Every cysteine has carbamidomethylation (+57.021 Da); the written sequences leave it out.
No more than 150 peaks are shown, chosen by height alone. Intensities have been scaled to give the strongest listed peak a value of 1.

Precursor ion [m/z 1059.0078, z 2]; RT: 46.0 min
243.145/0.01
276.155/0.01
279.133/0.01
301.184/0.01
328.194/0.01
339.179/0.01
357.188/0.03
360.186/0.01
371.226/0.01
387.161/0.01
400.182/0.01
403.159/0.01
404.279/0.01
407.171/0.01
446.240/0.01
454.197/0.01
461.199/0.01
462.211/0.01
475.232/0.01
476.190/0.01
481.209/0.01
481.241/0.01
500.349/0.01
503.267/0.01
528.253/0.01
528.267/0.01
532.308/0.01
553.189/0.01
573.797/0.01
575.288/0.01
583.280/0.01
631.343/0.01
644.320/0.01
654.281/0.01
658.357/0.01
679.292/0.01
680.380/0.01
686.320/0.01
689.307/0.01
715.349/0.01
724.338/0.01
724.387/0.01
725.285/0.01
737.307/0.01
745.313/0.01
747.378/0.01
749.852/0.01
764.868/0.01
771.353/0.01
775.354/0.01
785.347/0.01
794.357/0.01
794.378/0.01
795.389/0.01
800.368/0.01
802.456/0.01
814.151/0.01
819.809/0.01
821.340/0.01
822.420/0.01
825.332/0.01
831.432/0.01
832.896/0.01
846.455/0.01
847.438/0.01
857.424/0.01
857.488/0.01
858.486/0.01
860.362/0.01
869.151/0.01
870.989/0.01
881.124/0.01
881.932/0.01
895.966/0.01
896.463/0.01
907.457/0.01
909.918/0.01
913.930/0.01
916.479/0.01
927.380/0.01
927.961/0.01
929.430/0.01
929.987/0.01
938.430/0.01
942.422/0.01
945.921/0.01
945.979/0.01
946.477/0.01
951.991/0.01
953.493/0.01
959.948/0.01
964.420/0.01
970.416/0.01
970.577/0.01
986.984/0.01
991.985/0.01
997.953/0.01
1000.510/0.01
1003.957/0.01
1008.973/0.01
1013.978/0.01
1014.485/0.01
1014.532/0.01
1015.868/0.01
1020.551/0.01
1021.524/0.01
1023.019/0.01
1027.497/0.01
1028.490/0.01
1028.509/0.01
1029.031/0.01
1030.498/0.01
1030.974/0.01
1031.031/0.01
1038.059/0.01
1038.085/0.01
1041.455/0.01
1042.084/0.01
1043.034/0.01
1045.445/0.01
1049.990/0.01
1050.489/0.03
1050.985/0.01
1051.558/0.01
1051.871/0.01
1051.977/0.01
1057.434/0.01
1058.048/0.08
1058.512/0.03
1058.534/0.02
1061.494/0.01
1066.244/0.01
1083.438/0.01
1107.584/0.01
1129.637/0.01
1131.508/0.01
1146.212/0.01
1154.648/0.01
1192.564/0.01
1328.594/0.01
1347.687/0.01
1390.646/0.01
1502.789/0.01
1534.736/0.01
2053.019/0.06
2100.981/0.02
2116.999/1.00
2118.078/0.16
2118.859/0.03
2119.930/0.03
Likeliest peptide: NKNPEFSM(+15.99)VFIAFNGEEK - 0.60
Measured neutral mass: 2116.001 Da
Peak annotations:
- b2, 243.145
- y2, 276.155
- b3-H2O, 339.179
- b3, 357.188
- y4, 462.211
- b5, 583.280
- y7, 794.378
- b7-NH3, 800.368
- y8, 907.457
- y16-NH3++, 929.430
- b8, 964.420
- precursor-H2O++, 1049.990
- precursor-NH3++, 1050.489
- precursor-NH3++ isotope, 1050.985
- b10-H2O, 1192.564
- y13, 1534.736
- precursor, 2116.999

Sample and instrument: Sample origin: Chryseobacterium nematophagum. Protease: trypsin. Acquisition was done on timsTOF HT.